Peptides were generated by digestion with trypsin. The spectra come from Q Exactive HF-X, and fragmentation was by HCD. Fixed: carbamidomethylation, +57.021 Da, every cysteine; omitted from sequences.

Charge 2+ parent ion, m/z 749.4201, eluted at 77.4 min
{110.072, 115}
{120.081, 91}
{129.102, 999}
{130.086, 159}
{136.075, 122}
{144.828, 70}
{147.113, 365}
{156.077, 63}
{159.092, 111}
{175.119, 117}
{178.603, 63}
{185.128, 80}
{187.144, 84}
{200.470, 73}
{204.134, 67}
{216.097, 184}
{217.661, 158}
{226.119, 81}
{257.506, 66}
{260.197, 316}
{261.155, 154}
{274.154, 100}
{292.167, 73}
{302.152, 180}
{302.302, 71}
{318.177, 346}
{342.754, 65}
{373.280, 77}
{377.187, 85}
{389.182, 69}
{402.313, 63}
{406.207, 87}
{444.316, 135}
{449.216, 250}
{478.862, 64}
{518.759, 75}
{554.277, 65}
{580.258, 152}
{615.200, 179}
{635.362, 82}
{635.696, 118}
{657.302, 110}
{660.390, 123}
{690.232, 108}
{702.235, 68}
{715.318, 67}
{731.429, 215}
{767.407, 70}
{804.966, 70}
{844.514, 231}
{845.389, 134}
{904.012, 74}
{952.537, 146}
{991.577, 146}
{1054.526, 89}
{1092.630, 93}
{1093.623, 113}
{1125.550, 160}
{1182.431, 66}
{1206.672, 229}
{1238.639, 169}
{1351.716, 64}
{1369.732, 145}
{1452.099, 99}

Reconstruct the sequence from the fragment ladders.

Precursor neutral mass is 1496.826 Da (m/z 749.4201, charge state 2+).

y ladder (C-terminus first), start = water + proton (19.018):
y1 147.113: +128.095 = K
y2 260.197: +113.084 = L/I
y3 373.280: +113.083 = L/I
y4 444.316: +71.036 = A
y6 660.390: +216.074 = maybe D + T, or E + S; order not shown
y7 731.429: +71.039 = A
y8 844.514: +113.085 = L/I
y9 991.577: +147.063 = F
y10 1092.630: +101.053 = T
y11 1206.672: +114.042 = N
y12 1369.732: +163.060 = Y
Interval from the last y ion to the full peptide (MH+): 128.10 = K

b ions, from the N-terminus, starting at a proton (1.007):
b2 292.167: +291.160 = maybe K + Y; order not shown
b3 406.207: +114.040 = N
b 767.407: +361.200 = a gap that this step does not resolve
b 1054.526: +287.119 = maybe T + W; order not shown
b 1125.550: +71.024 = A
b 1238.639: +113.089 = L/I
b 1351.716: +113.077 = L/I
Last b ion to whole peptide (MH+, less water): 128.11 = K

These singly charged ions give only part of the sequence: KYNTFLA[gap 216.074]ALLK. L is written for L/I.

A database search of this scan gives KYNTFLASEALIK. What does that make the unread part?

216.074 Da is SE, whose residues add up to 216.075.
Its calculated mass is 1496.824 Da, and the precursor gives 1496.826.

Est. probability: 0.99
Identified fragments: y1+ +K = 147.113; y2+ +I = 260.197; y3+ +L = 373.280; y4+ +A = 444.316; y6+ +SE = 660.390; y7+ +A = 731.429; y8+ +L = 844.514; y9+ +F = 991.577; y10+ +T = 1092.630; y11+ +N = 1206.672; y12+ +Y = 1369.732; b2+ +KY = 292.167; b3+ +N = 406.207; b6+ +TFL = 767.407; b9+ +ASE = 1054.526; b10+ +A = 1125.550; b11+ +L = 1238.639; b12+ +I = 1351.716; y1-H2O+ = 129.102; y1-NH3+ = 130.086; b2-H2O+ = 274.154; b3-NH3+ = 389.182; b9-H2O++ = 518.759; b10-H2O++ = 554.277; internal-LA = 185.128; internal-NT = 216.097; F immonium = 120.081; Y immonium = 136.075